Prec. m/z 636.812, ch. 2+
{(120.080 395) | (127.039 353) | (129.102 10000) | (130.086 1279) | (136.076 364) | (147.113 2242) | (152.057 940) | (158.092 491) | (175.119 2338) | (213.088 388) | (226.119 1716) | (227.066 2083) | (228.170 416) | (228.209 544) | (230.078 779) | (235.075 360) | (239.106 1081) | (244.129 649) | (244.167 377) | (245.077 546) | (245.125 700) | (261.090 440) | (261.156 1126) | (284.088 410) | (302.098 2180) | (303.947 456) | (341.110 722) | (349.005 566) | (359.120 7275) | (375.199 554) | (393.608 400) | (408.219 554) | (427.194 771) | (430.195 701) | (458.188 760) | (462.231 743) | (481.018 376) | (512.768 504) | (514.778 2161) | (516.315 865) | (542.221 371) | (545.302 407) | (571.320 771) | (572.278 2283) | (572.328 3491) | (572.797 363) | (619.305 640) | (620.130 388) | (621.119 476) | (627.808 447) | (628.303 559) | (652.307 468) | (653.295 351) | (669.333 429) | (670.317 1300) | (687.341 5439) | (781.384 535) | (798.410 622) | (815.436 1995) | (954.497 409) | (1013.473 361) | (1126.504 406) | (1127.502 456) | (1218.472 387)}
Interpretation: (+42.01)-SDGGVKPQSNNK
Match confidence: strong
Alternative assignments: none
Elemental formula: C51H85N17O21
Matched intensity: 71%
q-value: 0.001
Protein match: Isoform 9 of Calcium/calmodulin-dependent protein kinase type II subunit gamma (CAMK2G, Q13555-9)
Protein positions: 325-336
Neutral mass: 1271.609 Da
Stretches of unproven order: S1-D2, P7-Q8
Peaks accounted for:
ion	m/z
y(1)-H2O	129.102
y(1)-NH3	130.086
y(1)	147.113
internal-PQ	226.119
b(2)-H2O	227.066
internal-VK	228.170
internal-DGG	230.078
y(2)-NH3	244.129
b(2)	245.077
y(2)	261.156
b(3)-H2O	284.088
b(3)	302.098
b(4)-H2O	341.110
b(4)	359.120
y(3)	375.199
y(7)(2+)	408.219
internal-PQSN	427.194
a(5)	430.195
b(5)	458.188
y(4)	462.231
y(10)(2+)	514.778
y(5)-H2O	572.278
precursor-H2O(2+)	627.808
precursor-NH3(2+)	628.303
y(6)-H2O	669.333
y(6)-NH3	670.317
y(6)	687.341
y(7)-NH3	798.410
y(7)	815.436
y(9)-NH3	954.497
b(11)	1126.504
b(11) M+1	1127.502

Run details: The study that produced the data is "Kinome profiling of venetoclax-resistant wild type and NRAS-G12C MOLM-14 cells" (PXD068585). Sampled organism(s): Homo sapiens. Conditions of this sample: strain: MOLM-14; material: cells; genotype: NRAS G12C; extract: multiplexed kinase inhibitor bead enrichment. Digestion protease: trypsin. The fragmentation method was HCD, and the measurements were made on Q Exactive HF.